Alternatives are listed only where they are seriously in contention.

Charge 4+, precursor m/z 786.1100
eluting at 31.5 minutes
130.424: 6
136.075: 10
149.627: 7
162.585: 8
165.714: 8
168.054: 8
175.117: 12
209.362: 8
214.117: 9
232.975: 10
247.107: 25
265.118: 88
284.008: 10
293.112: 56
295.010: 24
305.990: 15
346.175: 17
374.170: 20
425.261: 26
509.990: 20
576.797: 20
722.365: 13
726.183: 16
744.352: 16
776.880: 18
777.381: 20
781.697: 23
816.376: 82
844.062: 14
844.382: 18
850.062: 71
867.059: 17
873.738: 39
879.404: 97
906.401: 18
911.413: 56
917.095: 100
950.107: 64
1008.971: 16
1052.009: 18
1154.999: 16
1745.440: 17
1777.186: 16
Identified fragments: 917.095: y23^3, 265.118: a2, 816.376: y20^3, 850.062: y21^3, 950.107: y24^3, 293.112: b2, 425.261: y3, 374.170: b3-H2O, 744.352: y18^3, 175.117: y1, 136.075: imm Y, 214.117: internal-VN
Peptide call: EYVNSTSEESHDEDEIRPVQQQDLHR with an M+1 precursor
Match probability: 85%
Other candidates: something unlisted (confidence 15%)
Modified residues: none | Formula: C129H198N40O52 | Theoretical neutral mass: 3139.4079 Da | Matched intensity: 47% | Protein's organism: Homo sapiens | Neutral mass: 3140.411 Da (M+1 peak)

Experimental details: The sample material stems from Homo sapiens. The peptides come from proteins digested with trypsin. The peptide ions were fragmented by HCD.